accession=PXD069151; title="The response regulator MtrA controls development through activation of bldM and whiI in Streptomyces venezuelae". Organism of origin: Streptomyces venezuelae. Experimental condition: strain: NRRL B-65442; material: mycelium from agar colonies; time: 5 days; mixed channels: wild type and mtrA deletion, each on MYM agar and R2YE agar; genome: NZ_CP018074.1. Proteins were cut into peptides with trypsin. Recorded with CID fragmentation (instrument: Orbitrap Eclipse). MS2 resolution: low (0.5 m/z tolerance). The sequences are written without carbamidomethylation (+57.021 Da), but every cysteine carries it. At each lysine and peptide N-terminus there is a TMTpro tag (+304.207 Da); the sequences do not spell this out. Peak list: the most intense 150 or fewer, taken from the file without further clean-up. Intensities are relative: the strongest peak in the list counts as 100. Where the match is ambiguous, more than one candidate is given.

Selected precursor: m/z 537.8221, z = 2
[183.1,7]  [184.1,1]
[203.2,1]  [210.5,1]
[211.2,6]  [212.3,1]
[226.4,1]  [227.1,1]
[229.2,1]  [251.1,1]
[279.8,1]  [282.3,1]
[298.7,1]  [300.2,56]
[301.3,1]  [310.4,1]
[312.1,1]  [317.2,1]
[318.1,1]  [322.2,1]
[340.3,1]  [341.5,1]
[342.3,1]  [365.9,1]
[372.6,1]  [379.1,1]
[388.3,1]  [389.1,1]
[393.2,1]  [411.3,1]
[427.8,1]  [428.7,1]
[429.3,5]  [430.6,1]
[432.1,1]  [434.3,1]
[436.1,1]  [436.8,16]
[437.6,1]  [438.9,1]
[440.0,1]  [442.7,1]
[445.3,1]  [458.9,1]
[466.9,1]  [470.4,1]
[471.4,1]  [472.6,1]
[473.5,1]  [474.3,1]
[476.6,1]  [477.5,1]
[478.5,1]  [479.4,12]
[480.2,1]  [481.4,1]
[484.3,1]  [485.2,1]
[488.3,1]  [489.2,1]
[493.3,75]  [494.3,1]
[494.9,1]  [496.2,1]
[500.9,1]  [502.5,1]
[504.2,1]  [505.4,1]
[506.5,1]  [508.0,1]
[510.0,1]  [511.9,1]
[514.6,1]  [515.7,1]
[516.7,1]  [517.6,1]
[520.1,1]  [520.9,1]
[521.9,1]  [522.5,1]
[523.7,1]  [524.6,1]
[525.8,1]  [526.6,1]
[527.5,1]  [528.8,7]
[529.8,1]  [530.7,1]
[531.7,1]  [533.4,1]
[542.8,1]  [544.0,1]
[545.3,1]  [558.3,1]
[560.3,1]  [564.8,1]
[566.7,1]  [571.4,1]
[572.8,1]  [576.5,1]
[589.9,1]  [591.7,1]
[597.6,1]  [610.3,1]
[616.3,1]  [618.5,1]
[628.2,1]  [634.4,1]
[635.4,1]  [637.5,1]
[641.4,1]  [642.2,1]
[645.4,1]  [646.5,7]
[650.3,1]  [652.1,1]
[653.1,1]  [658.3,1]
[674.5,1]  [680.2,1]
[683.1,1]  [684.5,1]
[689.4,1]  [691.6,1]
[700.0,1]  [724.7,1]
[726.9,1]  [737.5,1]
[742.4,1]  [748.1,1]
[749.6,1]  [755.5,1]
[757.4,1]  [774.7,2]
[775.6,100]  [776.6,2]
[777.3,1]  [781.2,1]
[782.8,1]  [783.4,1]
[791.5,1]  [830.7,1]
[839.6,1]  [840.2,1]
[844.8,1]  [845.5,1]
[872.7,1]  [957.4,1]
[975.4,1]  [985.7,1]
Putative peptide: EVLEPIA (prob. 95%)
Modifications: only the fixed ones | Calculated mass: 1073.6293 Da | Mass error: +0.3 ppm | Intensity explained: 60% | Precursor neutral mass: 1073.630 Da | Residues whose order the peaks leave open: E1-L3, I6-A7
Assigned peaks: y3 at 300.2, y4 at 429.3, b5++ at 436.8, p-H2O++ at 528.8, b3 at 646.5, b4 at 775.6, b4 isotope at 776.6